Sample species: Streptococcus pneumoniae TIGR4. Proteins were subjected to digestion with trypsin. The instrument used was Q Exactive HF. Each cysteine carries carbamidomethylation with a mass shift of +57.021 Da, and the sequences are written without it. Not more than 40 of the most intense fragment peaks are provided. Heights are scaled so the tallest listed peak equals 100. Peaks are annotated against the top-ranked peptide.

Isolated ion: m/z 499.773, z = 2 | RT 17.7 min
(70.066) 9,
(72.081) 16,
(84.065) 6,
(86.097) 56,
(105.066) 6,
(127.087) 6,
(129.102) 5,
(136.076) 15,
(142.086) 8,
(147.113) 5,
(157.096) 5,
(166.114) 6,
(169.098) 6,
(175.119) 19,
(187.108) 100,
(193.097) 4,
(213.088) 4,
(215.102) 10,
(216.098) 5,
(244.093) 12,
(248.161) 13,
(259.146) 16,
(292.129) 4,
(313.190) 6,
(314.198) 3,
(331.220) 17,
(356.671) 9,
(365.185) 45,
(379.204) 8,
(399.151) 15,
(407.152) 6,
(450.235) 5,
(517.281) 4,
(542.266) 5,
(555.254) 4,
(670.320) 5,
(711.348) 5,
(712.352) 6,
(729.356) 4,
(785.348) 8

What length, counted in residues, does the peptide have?
9 residues long.

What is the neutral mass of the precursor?
997.531 Da [(m/z − 1.00728) × 2].

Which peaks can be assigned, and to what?
175.119 [y1+ +R] | 331.220 [y2+ +R] | 517.281 [y4+ +AD] | 259.146 [y4++] | 729.356 [y6+ +PD] | 365.185 [y6++] | 450.235 [y8++ +GI] | 157.096 [b2+ +VG] | 314.198 [y2-NH3+] | 711.348 [y6-H2O+] | 356.671 [y6-NH3++] | 129.102 [a2+] | 213.088 [int(PD)] | 399.151 [int(PDAD)] | 555.254 [int(PDADR)] | 70.066 [Imm-P] | 72.081 [Imm-V] | 86.097 [Imm-L/I]

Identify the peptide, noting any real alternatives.
  VGIPDADRR, probability 99%